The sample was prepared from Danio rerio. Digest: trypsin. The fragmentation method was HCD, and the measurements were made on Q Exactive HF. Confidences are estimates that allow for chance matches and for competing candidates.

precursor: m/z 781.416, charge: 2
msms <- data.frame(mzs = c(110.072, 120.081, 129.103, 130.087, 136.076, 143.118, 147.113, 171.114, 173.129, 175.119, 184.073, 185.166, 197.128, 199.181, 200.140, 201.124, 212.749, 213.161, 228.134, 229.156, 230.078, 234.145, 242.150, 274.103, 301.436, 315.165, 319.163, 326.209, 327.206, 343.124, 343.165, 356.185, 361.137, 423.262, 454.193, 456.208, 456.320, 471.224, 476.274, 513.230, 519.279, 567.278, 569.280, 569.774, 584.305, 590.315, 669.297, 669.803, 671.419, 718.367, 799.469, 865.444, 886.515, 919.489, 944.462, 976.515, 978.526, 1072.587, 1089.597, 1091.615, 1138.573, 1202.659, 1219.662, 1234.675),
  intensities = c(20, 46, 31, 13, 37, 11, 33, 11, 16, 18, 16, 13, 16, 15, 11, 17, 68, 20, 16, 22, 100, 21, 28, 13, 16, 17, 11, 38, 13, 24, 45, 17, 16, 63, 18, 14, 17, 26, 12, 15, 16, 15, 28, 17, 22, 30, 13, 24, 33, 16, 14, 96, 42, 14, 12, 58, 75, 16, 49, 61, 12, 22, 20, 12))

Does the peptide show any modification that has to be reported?
No, none to report.

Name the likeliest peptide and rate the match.
DNLQLIFQNLESK, probability 99%

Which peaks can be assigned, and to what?
b(2) at 230.078, y(7) at 865.444, y(8) at 978.526, y(9) at 1091.615, immonium F at 120.081, b(3) at 343.165, y(1) at 147.113, y(1)-H2O at 129.103, y(5) at 590.315, LQ internal at 242.150, b(4) at 471.224, b(5) at 584.305, y(10)-NH3 at 1202.659, y(2) at 234.145, y(10) at 1219.662, b(4)-NH3 at 454.193, a(3) at 315.165, NL internal at 228.134, y(6) at 718.367, b(5)-NH3 at 567.278, y(1)-NH3 at 130.087, y(4) at 476.274, NL-CO internal at 200.140

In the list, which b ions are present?
b2, b3, b4 and b5.

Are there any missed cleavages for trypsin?
Missed cleavages: none.

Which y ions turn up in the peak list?
y1, y2, y4, y5, y6, y7, y8, y9 and y10.